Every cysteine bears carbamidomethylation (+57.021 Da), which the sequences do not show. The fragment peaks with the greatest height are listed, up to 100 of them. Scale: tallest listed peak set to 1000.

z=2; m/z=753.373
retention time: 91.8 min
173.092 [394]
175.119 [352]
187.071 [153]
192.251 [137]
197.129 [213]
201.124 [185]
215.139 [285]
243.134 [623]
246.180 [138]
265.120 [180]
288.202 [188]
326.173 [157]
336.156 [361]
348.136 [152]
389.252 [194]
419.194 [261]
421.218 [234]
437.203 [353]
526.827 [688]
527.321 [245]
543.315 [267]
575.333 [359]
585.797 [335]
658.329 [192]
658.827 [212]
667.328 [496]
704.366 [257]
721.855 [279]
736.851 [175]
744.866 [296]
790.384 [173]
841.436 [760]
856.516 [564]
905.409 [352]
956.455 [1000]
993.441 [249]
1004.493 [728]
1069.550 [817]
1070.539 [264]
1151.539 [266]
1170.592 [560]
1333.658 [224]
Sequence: TAYTIDHEWTIR
Reliability: 99%
Competing matches: none in contention
Matched intensity: 60%; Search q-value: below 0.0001; Taxon: Aquifex aeolicus; Measured neutral mass: 1504.731 Da
Assignments: y7 = 956.46, y8 = 1069.55, y6 = 841.44, y9 = 1170.59, y10^2 = 667.33, b2 = 173.09, b3 = 336.16, y4 = 575.33, b4 = 437.20, y1 = 175.12, y9^2 = 585.80, p-NH3^2 = 744.87, int TI = 215.14, b4-H2O = 419.19, y5 = 704.37, y6^2 = 421.22, y10 = 1333.66, int TI-H2O = 197.13, y10-NH3^2 = 658.83, y3 = 389.25, y10-H2O^2 = 658.33, y2 = 288.20, int YT = 265.12

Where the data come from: The analysed material came from Aquifex aeolicus. Sample details: strain: VF5; material: cells; medium: SME mineral medium with thiosulfate under H2/CO2; time: late exponential phase; extract: total protein extract (5% SDS), S-Trap digestion. Cleaved with trypsin. Recorded with HCD fragmentation (instrument: Q Exactive).